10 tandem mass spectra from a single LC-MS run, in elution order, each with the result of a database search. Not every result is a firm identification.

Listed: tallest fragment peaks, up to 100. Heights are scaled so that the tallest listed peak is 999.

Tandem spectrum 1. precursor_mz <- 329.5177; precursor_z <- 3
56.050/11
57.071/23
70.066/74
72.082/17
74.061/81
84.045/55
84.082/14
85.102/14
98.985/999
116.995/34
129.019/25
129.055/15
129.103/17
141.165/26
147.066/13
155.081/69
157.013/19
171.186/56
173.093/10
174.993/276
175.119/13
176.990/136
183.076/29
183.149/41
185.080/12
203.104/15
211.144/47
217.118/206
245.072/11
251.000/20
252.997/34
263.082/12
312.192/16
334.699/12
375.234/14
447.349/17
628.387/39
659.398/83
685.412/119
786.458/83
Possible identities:
  EATGPRLSR (confidence 90%)
Peaks accounted for: 70.066 [imm P]; 74.061 [imm T]; 84.045 [imm E-H2O]; 173.093 [a2]; 175.119 [y1]; 183.076 [b2-H2O]; 334.699 [y6-NH3 2+]; 375.234 [y3]; 628.387 [y5]; 685.412 [y6]; 786.458 [y7]

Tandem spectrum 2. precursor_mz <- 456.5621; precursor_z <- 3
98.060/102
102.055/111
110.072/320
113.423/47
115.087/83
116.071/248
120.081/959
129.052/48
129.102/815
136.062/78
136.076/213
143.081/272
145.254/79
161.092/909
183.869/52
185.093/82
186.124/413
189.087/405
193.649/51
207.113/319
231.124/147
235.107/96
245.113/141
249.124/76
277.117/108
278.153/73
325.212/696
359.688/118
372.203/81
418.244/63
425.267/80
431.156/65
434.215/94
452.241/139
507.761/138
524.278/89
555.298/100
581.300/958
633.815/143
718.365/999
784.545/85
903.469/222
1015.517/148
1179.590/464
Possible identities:
  TSFEGKHGSVRY (confidence 95%)
Peaks accounted for: 102.055 [imm E]; 110.072 [imm H]; 120.081 [imm F]; 136.076 [imm Y]; 161.092 [a2]; 186.124 [internal GK]; 189.087 [b2]; 207.113 [internal SF-CO]; 235.107 [internal SF]; 249.124 [internal FE-CO]; 277.117 [internal FE]; 359.688 [y6 2+]; 452.241 [y8 2+]; 507.761 [y9-H2O 2+]; 524.278 [y4]; 581.300 [y5]; 633.815 [y11 2+]; 718.365 [y6]; 903.469 [y8]; 1179.590 [y10]

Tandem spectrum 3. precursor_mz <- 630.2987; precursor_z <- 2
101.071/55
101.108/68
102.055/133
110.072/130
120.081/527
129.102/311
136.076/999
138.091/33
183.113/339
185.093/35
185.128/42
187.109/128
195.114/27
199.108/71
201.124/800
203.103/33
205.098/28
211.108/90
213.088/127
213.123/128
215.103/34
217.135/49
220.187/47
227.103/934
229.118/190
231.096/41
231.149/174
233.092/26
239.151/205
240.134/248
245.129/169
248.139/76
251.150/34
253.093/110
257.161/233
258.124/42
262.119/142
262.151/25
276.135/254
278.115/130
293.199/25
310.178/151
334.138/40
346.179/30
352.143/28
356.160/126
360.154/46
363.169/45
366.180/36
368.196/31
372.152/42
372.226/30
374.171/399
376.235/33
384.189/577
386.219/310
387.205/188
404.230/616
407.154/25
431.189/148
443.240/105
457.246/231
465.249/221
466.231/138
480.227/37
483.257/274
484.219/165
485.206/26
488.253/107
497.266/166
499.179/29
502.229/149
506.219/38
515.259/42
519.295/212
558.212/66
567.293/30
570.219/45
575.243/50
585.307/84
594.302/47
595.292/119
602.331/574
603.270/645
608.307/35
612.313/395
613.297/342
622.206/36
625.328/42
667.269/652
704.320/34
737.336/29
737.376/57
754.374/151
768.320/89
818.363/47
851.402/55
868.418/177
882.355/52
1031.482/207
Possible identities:
  EVYNEQIHDL (confidence 98%)
Peaks accounted for: 101.071 [imm Q]; 102.055 [a1]; 110.072 [imm H]; 136.076 [imm Y]; 201.124 [a2]; 211.108 [b2-H2O]; 229.118 [b2]; 366.180 [y3-H2O]; 372.152 [internal NEQ]; 374.171 [b3-H2O]; 384.189 [y3]; 407.154 [internal YNE]; 497.266 [y4]; 506.219 [b4]; 608.307 [y5-NH3]; 625.328 [y5]; 737.336 [y6-NH3]; 754.374 [y6]; 851.402 [y7-NH3]; 868.418 [y7]; 1031.482 [y8]

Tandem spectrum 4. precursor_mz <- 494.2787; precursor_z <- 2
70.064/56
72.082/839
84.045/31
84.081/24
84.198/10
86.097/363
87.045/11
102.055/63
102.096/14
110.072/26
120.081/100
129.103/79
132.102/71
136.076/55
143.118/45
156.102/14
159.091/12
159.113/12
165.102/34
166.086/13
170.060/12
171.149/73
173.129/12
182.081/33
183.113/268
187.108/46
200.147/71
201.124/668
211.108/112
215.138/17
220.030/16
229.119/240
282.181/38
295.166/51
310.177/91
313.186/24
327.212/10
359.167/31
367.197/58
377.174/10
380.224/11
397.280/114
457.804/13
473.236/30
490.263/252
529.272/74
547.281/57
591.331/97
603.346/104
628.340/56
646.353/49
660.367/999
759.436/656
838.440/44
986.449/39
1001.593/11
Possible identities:
  EVVGIRSDL (confidence 95%)
Peaks accounted for: 72.082 [imm V]; 84.045 [imm E-H2O]; 86.097 [imm L/I]; 102.055 [a1]; 132.102 [y1]; 201.124 [a2]; 211.108 [b2-H2O]; 229.119 [b2]; 310.177 [b3-H2O]; 327.212 [internal GIR]; 359.167 [internal RSD]; 367.197 [b4-H2O]; 380.224 [y7 2+]; 473.236 [y4-NH3]; 490.263 [y4]; 603.346 [y5]; 660.367 [y6]; 759.436 [y7]; 838.440 [b8-H2O]

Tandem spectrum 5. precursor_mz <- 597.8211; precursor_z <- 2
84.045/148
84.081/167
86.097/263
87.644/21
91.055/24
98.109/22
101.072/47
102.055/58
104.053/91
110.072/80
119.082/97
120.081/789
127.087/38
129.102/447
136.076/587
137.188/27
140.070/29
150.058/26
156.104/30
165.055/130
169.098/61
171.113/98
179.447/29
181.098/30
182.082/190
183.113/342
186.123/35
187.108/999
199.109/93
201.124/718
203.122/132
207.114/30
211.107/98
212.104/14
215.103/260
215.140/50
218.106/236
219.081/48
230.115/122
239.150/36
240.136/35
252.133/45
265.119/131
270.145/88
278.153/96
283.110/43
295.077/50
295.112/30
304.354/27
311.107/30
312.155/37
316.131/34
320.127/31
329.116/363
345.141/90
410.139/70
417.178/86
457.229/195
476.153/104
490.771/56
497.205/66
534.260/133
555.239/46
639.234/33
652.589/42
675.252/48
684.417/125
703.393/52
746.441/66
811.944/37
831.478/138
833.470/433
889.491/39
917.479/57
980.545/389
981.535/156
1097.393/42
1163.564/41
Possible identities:
  DVFSARIQKM (confidence 90%)
Peaks accounted for: 84.045 [imm Q-NH3]; 84.081 [imm K-NH3]; 86.097 [imm L/I]; 101.072 [imm Q]; 104.053 [imm M]; 120.081 [imm F]; 150.058 [y1]; 187.108 [a2]; 215.103 [b2]; 278.153 [y2]; 490.771 [y8 2+]; 746.441 [y6]; 833.470 [y7]; 889.491 [a8]; 917.479 [b8]; 980.545 [y8]

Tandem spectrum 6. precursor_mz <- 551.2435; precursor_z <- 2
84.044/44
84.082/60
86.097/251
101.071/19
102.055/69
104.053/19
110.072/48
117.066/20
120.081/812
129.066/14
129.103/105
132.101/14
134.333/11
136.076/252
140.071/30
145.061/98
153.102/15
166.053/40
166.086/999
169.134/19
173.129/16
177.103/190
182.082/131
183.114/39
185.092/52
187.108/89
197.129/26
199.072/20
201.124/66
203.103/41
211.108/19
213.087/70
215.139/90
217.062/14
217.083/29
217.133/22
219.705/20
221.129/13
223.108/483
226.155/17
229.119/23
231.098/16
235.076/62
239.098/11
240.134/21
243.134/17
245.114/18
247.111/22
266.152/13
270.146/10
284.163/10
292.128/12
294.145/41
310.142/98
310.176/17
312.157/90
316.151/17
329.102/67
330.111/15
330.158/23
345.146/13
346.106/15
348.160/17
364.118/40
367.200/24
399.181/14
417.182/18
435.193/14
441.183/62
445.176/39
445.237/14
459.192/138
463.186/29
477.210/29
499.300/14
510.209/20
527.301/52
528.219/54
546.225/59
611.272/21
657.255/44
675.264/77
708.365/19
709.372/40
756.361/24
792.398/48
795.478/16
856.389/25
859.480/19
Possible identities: unidentified

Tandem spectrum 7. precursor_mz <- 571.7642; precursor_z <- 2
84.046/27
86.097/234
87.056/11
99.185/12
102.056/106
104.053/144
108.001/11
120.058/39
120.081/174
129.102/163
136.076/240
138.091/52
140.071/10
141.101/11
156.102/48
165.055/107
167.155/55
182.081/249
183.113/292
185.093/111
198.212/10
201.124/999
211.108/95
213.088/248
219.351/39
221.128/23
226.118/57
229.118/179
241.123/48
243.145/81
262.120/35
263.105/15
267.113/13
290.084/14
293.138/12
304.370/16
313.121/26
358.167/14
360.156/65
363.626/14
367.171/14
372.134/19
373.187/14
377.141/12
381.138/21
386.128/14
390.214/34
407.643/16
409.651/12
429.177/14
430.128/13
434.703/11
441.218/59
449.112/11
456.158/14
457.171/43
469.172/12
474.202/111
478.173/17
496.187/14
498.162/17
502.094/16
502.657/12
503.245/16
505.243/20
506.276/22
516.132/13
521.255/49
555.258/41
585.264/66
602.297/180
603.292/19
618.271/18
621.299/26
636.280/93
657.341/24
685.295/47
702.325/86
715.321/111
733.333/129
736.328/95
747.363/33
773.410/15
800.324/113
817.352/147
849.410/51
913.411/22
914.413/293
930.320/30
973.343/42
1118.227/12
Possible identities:
  EVPDFNKMY (confidence 99%)
Peaks accounted for: 84.046 [imm E-H2O]; 87.056 [imm N]; 102.056 [a1]; 104.053 [imm M]; 120.081 [imm F]; 136.076 [imm Y]; 182.081 [y1]; 185.093 [internal PD-CO]; 201.124 [a2]; 211.108 [b2-H2O]; 213.088 [internal PD]; 229.118 [b2]; 243.145 [internal NK]; 262.120 [internal FN]; 263.105 [internal DF]; 313.121 [y2]; 360.156 [internal PDF]; 390.214 [internal FNK]; 441.218 [y3]; 474.202 [internal PDFN]; 505.243 [internal DFNK]; 521.255 [internal FNKM]; 555.258 [y4]; 602.297 [internal PDFNK]; 702.325 [y5]; 733.333 [internal PDFNKM]; 800.324 [y6-NH3]; 817.352 [y6]; 914.413 [y7]

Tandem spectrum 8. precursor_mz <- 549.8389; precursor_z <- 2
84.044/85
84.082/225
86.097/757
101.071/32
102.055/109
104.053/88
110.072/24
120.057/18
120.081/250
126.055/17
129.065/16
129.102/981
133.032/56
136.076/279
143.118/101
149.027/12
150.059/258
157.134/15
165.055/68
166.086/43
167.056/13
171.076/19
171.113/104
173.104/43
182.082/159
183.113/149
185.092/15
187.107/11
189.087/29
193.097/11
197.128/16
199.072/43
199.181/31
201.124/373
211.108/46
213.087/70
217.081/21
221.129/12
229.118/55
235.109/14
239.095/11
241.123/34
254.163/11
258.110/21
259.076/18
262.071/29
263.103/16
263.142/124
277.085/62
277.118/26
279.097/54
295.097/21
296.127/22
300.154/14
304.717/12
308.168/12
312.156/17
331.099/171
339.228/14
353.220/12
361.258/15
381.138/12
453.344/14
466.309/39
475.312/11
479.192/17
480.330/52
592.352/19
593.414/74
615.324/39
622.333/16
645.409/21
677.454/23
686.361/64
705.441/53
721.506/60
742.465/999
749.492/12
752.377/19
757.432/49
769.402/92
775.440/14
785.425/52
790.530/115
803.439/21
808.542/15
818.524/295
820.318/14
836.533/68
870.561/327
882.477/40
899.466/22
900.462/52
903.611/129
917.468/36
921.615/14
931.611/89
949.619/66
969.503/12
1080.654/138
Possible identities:
  EVKPRILLM (confidence 90%)
Peaks accounted for: 84.044 [imm E-H2O]; 84.082 [imm K-NH3]; 86.097 [imm L/I]; 102.055 [a1]; 104.053 [imm M]; 150.059 [y1]; 201.124 [a2]; 211.108 [b2-H2O]; 229.118 [b2]; 254.163 [internal PR]; 263.142 [y2]; 353.220 [b6-H2O 2+]; 466.309 [b8-H2O 2+]; 475.312 [b8 2+]; 480.330 [internal PRIL]; 592.352 [b5-H2O]; 593.414 [internal PRILL]; 645.409 [y5]; 705.441 [b6-H2O]; 742.465 [y6]; 808.542 [a7]; 818.524 [b7-H2O]; 836.533 [b7]; 870.561 [y7]; 931.611 [b8-H2O]; 949.619 [b8]

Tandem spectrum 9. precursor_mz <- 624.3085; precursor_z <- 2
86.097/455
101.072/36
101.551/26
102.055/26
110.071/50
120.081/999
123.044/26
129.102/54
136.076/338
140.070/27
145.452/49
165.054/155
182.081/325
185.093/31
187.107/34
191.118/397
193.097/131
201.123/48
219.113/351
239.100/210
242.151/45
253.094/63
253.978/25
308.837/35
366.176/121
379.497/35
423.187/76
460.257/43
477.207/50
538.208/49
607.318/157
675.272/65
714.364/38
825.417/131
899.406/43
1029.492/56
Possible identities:
  FALQLHDPSGY (confidence 99%)
Peaks accounted for: 86.097 [imm L/I]; 101.072 [imm Q]; 110.071 [imm H]; 120.081 [imm F]; 136.076 [imm Y]; 182.081 [y1]; 185.093 [internal PS]; 191.118 [a2]; 219.113 [b2]; 239.100 [y2]; 242.151 [internal LQ]; 253.094 [internal HD]; 366.176 [internal LHD]; 423.187 [y4]; 460.257 [b4]; 538.208 [y5]; 675.272 [y6]; 825.417 [b7]; 899.406 [y8-NH3]; 1029.492 [y9]

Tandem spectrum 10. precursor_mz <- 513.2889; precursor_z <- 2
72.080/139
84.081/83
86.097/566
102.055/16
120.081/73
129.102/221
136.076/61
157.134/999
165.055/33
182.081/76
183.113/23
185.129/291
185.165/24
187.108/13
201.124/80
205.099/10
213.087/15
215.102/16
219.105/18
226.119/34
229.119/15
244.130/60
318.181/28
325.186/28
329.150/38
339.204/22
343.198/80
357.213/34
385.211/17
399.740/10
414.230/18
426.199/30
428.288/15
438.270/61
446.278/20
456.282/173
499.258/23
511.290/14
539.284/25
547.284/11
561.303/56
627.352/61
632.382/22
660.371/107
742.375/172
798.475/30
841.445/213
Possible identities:
  AIVDKIGFY (confidence 95%)
Peaks accounted for: 72.080 [imm V]; 84.081 [imm K-NH3]; 86.097 [imm L/I]; 120.081 [imm F]; 136.076 [imm Y]; 157.134 [a2]; 182.081 [y1]; 185.129 [b2]; 187.108 [internal VD-CO]; 205.099 [internal GF]; 215.102 [internal VD]; 244.130 [internal DK]; 318.181 [internal IGF]; 329.150 [y2]; 343.198 [internal VDK]; 357.213 [internal DKI]; 446.278 [internal KIGF]; 456.282 [internal IVDK]; 499.258 [y4]; 627.352 [y5]; 742.375 [y6]; 841.445 [y7]

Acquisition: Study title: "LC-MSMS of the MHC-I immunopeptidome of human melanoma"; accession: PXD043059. organism=Homo sapiens. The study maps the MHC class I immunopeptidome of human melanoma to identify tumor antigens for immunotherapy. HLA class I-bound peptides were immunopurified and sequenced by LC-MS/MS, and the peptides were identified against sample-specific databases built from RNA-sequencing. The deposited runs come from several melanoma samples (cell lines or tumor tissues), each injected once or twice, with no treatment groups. Sample details: extract: MHC class I immunoprecipitated peptides. No digest: the peptides were measured without adding a protease. Data acquired on orbitrap.